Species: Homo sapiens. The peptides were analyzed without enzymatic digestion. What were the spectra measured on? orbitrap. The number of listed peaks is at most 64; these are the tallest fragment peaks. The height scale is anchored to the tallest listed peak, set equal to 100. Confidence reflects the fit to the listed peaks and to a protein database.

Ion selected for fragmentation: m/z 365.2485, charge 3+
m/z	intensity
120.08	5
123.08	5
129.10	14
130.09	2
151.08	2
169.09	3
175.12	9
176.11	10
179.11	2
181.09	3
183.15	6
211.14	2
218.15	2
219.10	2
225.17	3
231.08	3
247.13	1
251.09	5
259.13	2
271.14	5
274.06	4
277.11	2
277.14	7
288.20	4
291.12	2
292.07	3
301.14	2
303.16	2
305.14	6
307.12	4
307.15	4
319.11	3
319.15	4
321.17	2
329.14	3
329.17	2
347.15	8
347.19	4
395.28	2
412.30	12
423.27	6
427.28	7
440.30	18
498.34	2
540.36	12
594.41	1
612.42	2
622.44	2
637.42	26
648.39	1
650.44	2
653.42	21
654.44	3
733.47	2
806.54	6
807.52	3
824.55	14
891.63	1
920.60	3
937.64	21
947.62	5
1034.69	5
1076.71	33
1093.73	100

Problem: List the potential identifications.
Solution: RLGLPLRLR
Assignment confidence: very high, 99%
Not ruled out: none

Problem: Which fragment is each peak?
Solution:
175.12,y1
288.20,y2
412.30,a4
423.27,b4-NH3
427.28,y3-NH3
440.30,b4
540.36,y4-NH3
622.44,a6
637.42,y5-NH3
650.44,b6
654.44,y5
806.54,b7
807.52,y7-NH3
824.55,y7
920.60,y8-NH3
937.64,y8
1093.73,precursor

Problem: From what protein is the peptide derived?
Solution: Semaphorin-7A (SEMA7A, O75326), residues 24 to 32.

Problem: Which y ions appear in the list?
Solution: y1, y2, y5, y7 and y8.